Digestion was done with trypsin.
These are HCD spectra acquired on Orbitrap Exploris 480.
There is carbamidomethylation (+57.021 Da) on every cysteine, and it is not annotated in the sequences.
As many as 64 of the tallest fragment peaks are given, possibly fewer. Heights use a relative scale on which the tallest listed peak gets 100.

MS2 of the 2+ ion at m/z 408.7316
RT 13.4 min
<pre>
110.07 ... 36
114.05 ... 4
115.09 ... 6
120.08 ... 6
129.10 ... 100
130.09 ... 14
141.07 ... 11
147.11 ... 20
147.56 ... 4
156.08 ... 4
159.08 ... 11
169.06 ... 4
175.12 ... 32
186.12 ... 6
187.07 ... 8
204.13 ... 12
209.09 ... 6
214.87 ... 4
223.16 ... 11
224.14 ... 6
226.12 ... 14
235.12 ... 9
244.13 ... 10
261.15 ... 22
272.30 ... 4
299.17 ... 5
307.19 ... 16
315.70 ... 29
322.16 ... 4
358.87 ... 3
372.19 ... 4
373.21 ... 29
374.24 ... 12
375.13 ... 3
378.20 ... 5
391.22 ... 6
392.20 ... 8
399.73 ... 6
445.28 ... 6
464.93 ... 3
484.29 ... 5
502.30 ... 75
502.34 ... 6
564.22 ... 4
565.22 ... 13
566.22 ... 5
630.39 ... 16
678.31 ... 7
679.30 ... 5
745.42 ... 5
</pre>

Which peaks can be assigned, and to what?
{"129.10": "y1-H2O", "130.09": "y1-NH3", "147.11": "y1", "159.08": "a2", "169.06": "b2-H2O", "186.12": "y2-H2O", "187.07": "b2", "204.13": "y2", "244.13": "y3-NH3", "261.15": "y3", "299.17": "internal GALG", "307.19": "y7-NH3++", "315.70": "y7++", "372.19": "b4", "373.21": "y8++", "374.24": "y4", "399.73": "prec-H2O++", "445.28": "y5", "502.30": "y6", "630.39": "y7", "745.42": "y8"}

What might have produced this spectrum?
ADKGALGGK 90%

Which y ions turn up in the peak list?
y1, y2, y3, y4, y5, y6, y7 and y8.

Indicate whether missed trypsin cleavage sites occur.
The chain stayed uncut after K3, which makes 1.

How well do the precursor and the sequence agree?
We calculate m/z 408.7323, so the error is -1.8 ppm.

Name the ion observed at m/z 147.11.
Peak at m/z 147.11, assigned y1: the last residue (K), charge 1+.